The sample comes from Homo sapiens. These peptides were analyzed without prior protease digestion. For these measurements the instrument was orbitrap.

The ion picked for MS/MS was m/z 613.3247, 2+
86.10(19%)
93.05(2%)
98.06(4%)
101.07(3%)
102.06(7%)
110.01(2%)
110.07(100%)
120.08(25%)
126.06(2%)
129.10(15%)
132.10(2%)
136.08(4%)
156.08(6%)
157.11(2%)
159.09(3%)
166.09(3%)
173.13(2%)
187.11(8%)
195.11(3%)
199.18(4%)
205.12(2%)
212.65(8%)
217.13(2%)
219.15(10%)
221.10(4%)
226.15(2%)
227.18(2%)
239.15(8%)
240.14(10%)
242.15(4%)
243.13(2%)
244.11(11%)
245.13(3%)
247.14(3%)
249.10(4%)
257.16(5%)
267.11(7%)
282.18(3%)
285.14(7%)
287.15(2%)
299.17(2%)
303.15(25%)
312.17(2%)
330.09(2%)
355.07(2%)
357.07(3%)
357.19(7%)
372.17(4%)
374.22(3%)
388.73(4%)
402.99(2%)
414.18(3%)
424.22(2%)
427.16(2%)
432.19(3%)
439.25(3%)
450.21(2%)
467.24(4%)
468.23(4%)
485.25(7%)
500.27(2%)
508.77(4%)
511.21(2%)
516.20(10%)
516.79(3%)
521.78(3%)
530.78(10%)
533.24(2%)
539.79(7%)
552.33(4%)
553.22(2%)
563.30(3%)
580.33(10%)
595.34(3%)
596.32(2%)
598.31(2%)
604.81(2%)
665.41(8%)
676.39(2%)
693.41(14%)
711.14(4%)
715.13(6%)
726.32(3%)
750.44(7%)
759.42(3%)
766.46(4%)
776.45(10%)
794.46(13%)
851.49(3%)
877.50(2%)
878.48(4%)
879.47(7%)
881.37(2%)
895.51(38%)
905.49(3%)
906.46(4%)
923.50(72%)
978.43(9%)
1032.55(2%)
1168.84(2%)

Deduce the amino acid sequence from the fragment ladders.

Precursor: m/z 613.3247; charge: 2+; neutral mass: 1224.635 Da.

Starting from water plus a proton (19.018), the y series reads from the C-terminus:
y1 166.09: +147.07 = F
y2 303.15: +137.06 = H
y3 432.19: +129.04 = E
y4 533.24: +101.05 = T
From the final y ion to the full peptide (MH+): 692.40 = an unread stretch

Stepping through the b ions from the N-terminus, beginning from a proton (1.007):
b? 467.24: +466.23 = an unread stretch
b? 580.33: +113.09 = L/I
b? 693.41: +113.08 = L/I
b? 794.46: +101.05 = T
b? 923.50: +129.04 = E
(MH+ - H2O) less the final b ion: 284.13 = a gap that fits F + H (order open)

What the steps support is (466.23 Da)LLTEHF; they leave the rest open. L is written for L/I.

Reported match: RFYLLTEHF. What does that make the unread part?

466.23: RFY, 466.233 by calculation
The peptide's calculated mass is 1224.629 Da.

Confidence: 99%
Marked peaks: 166.09 [y1], 303.15 [y2], 432.19 [y3], 533.24 [y4], 467.24 [b3], 580.33 [b4], 693.41 [b5], 794.46 [b6], 923.50 [b7], 530.78 [b8^2], 285.14 [y2-H2O], 414.18 [y3-H2O], 287.15 [b2-NH3], 450.21 [b3-NH3], 563.30 [b4-NH3], 676.39 [b5-NH3], 776.45 [b6-H2O], 388.73 [b6-H2O^2], 905.49 [b7-H2O], 906.46 [b7-NH3], 521.78 [b8-H2O^2], 439.25 [a3], 552.33 [a4], 665.41 [a5], 766.46 [a6], 895.51 [a7], 604.81 [prec-NH3^2], 199.18 [internal-LL-CO], 227.18 [internal-LL], 249.10 [internal-EH-H2O], 267.11 [internal-EH], 424.22 [internal-FYL], 86.10 [immonium L/I], 102.06 [immonium E], 110.07 [immonium H], 120.08 [immonium F], 136.08 [immonium Y]